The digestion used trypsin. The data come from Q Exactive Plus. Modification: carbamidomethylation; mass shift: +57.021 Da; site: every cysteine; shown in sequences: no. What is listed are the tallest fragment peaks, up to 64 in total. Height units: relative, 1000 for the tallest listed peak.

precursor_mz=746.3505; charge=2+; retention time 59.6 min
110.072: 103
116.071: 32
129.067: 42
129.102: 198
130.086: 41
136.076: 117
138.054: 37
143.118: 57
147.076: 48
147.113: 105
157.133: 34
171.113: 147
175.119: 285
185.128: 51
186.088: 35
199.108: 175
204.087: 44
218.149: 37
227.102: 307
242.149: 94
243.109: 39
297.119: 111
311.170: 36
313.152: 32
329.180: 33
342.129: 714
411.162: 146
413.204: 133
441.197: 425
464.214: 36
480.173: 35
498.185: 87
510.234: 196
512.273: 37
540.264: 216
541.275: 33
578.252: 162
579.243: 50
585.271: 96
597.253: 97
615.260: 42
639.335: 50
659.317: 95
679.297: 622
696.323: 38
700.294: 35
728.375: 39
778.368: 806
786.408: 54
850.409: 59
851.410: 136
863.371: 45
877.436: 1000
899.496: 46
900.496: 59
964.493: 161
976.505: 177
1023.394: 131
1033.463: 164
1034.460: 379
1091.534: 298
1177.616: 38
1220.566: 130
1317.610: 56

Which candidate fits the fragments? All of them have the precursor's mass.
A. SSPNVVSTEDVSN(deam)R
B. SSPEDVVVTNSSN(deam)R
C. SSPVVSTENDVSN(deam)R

Select B (SSPEDVVVTNSSN(deam)R).

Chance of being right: 90%
Alternatives: SSPEDVVVTN(deam)SSNR [5%]
Interpreted peaks (best match): 147.076 a2, 175.119 y1, 199.108 internal PE-CO, 227.102 internal PE, 342.129 internal PED, 441.197 internal PEDV, 464.214 y4, 498.185 b5-H2O, 540.264 internal PEDVV, 578.252 y5, 597.253 b6-H2O, 615.260 b6, 639.335 internal PEDVVV, 659.317 y12²⁺, 679.297 y6, 696.323 b7-H2O, 778.368 y7, 877.436 y8, 976.505 y9, 1091.534 y10, 1220.566 y11